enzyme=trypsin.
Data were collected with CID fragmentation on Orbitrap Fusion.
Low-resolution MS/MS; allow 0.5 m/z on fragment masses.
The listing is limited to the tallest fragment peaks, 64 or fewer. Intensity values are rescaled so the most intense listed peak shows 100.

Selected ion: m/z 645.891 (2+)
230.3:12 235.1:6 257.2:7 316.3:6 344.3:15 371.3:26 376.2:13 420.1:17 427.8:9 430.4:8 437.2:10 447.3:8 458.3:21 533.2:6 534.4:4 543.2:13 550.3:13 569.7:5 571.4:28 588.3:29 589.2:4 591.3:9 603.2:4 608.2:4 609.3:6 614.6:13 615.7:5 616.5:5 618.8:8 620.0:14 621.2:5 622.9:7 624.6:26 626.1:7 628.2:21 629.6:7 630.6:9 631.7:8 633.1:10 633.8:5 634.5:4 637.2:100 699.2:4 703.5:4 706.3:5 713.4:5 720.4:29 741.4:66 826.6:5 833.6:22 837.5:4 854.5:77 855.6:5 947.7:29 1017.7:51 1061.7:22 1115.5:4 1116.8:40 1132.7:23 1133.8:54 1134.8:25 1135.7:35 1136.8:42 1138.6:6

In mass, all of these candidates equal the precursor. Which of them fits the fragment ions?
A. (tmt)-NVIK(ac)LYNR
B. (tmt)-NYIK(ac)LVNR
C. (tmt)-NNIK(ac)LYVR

Choice C ((tmt)-NNIK(ac)LYVR). In terms of matched b and y ions, the counts are 4 for A, 4 for B and 14 for C.

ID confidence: almost certain, 99%
Fragment ions:
m/z 257.2: y2-NH3
m/z 316.3: a1
m/z 344.3: b1
m/z 371.3: b4(2+)
m/z 427.8: b5(2+)
m/z 430.4: a2
m/z 437.2: y3
m/z 458.3: b2
m/z 543.2: a3
m/z 550.3: y4
m/z 571.4: b3
m/z 637.2: parent-H2O(2+)
m/z 703.5: y5-NH3
m/z 720.4: y5
m/z 741.4: b4
m/z 826.6: a5
m/z 833.6: y6
m/z 837.5: b5-NH3
m/z 854.5: b5
m/z 855.6: b5+i
m/z 947.7: y7
m/z 1017.7: b6
m/z 1116.8: b7